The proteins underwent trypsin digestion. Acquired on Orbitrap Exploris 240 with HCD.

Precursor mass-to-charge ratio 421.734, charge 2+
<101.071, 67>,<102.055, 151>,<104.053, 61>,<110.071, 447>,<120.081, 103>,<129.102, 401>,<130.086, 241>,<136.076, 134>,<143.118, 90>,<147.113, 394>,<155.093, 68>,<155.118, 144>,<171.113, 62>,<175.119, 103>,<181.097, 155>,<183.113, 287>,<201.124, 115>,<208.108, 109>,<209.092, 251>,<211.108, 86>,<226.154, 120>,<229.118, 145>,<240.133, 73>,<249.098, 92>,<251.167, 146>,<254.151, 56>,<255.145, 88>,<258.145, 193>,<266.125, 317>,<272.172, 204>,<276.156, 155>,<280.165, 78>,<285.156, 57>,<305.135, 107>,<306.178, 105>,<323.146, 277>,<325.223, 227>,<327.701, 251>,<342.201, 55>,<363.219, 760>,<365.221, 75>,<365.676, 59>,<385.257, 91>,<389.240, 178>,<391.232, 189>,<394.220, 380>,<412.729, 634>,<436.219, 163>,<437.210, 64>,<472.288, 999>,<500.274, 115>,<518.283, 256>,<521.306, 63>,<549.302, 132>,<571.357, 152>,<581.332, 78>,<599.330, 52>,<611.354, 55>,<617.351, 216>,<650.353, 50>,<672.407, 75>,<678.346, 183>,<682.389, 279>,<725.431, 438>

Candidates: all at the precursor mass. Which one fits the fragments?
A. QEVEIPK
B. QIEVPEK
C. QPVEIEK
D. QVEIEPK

C = QPVEIEK. b and y ions with a match: 1 for A, 2 for B, 5 for C and 1 for D.

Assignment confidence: 99%
Interpreted peaks: 147.113 = y1, 276.156 = y2, 389.240 = y3, 518.283 = y4, 617.351 = y5, 129.102 = y1-H2O, 130.086 = y1-NH3, 258.145 = y2-H2O, 500.274 = y4-H2O, 208.108 = b2-H2O, 209.092 = b2-NH3, 436.219 = b4-H2O, 549.302 = b5-H2O, 678.346 = b6-H2O, 101.071 = a1, 412.729 = prec-H2O^2, 342.201 = internal VEI, 102.055 = immonium E